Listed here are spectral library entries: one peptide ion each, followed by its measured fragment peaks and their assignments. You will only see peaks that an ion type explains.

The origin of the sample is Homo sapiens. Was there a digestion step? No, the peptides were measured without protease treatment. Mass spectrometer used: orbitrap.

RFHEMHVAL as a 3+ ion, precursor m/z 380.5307
• Masse 110.071 Int. 100 (immonium H)
• Masse 120.081 Int. 5 (immonium F)
• Masse 132.102 Int. 20 (y1)
• Masse 203.139 Int. 5 (y2)
• Masse 221.121 Int. 2 (b3 2+)
• Masse 276.182 Int. 4 (a2)
• Masse 285.135 Int. 3 (internal-FH)
• Masse 304.177 Int. 3 (b2)
• Masse 351.163 Int. 3 (b5 2+)
• Masse 398.150 Int. 4 (internal-HEM)
• Masse 413.240 Int. 2 (a3)
• Masse 441.236 Int. 11 (b3)
• Masse 542.284 Int. 5 (a4)
• Masse 570.278 Int. 55 (b4)
• Masse 673.323 Int. 27 (a5)
• Masse 683.309 Int. 3 (b5-H2O)
• Masse 684.292 Int. 2 (b5-NH3)
• Masse 701.318 Int. 75 (b5)
• Masse 810.386 Int. 80 (a6)
• Masse 838.380 Int. 35 (b6)
Estimated confidence: near certain, 99%